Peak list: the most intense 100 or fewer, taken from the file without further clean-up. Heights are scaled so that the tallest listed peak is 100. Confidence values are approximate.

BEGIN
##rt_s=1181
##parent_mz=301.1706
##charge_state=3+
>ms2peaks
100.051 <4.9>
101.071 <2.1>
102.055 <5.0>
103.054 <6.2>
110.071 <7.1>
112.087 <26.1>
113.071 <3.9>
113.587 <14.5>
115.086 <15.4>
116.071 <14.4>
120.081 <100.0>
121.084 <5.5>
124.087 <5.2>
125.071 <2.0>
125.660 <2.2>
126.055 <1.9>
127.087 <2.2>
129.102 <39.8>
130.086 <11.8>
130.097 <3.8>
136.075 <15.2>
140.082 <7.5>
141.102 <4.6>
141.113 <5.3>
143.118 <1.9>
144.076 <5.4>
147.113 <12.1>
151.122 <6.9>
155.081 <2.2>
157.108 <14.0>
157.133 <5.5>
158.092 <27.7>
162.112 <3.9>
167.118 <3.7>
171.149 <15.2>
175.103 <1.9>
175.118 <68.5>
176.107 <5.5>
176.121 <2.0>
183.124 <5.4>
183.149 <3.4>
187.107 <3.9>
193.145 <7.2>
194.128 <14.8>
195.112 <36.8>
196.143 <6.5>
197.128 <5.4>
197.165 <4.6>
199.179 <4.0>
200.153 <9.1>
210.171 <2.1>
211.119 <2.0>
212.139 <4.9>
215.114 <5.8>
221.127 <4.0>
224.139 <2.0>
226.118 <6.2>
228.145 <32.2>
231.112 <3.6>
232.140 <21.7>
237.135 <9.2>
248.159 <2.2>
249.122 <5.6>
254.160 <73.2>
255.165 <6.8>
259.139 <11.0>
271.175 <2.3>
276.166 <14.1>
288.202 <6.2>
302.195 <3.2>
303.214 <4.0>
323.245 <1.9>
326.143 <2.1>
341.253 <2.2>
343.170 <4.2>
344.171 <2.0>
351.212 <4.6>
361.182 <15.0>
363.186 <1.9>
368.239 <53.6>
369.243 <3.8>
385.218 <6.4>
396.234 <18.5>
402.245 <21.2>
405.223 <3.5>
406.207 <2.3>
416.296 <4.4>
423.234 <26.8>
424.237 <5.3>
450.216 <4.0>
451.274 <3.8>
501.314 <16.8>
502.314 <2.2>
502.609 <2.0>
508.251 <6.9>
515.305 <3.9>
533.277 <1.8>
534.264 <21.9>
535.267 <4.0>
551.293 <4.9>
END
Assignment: RPPQFTR (0.95)
Mods: none
Calculated mass: 900.4930 Da
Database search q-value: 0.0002
Species: Homo sapiens
Specificity: one end was not made by the enzyme
Order not shown by the fragments: R1-P2
Fragment annotation:
101.07  immonium Q
112.09  immonium R-NH3
120.08  immonium F
121.08  immonium F isotope
157.11  y1-H2O
158.09  y1-NH3
175.12  y1
176.11  b3^2
176.12  y1 isotope
237.14  b2-NH3
254.16  b2
255.17  b2 isotope
259.14  y2-NH3
276.17  y2
351.21  b3
405.22  y3-H2O
406.21  y3-NH3
423.23  y3
424.24  y3 isotope
533.28  y4-H2O
534.26  y4-NH3
535.27  y4-NH3 isotope
551.29  y4

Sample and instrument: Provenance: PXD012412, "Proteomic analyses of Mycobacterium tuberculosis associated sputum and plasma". Species listed for the study: Mycobacterium tuberculosis and Homo sapiens. Conditions of this sample: extract: FASP tryptic digest. Digestion: trypsin. The mass spectrometer used was Q Exactive, with HCD as the fragmentation method.